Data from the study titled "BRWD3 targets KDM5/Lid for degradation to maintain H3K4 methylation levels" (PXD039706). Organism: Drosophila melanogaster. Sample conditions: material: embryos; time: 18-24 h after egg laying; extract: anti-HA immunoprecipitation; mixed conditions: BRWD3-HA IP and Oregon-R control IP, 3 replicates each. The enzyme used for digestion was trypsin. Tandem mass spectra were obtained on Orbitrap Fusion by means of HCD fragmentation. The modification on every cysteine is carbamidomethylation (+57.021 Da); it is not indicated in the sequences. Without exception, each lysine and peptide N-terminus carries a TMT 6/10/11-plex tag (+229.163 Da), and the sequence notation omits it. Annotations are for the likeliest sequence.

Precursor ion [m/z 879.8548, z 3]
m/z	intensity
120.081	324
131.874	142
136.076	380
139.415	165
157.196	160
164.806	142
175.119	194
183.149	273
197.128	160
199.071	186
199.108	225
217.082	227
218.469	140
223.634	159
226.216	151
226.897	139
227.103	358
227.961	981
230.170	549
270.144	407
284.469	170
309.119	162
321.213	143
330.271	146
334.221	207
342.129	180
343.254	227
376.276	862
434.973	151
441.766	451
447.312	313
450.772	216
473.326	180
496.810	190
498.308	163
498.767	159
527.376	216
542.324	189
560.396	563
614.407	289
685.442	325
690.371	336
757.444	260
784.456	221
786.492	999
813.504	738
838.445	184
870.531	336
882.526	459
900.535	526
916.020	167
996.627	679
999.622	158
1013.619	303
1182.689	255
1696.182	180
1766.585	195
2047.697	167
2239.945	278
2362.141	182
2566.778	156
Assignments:
376.276 y1+ +K
447.312 y2+ +A
560.396 y3+ +L
786.492 y5+ +PE
996.627 y7+ +PL
1182.689 y9+ +GE
343.254 b1+ +L
527.376 b3+ +LA
614.407 b4+ +S
685.442 b5+ +A
813.504 b6+ +Q
900.535 b7+ +S
1013.619 b8+ +L
882.526 b7-H2O+
230.170 whole tag
First choice: LLASAQSLSELLGEPLPELAK
Estimated confidence: 99%
PTMs: only the fixed ones; Formula: C114[13C]8H207N25[15N]2O36; Cleavages seen: 13 of 20; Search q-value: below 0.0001; From protein: RE04053p (Upf2, Q9W3L1); Observed mass: 2636.543 Da; Stretches of unproven order: L2-A3, S9-L12, G13-E14, P15-L16, P17-E18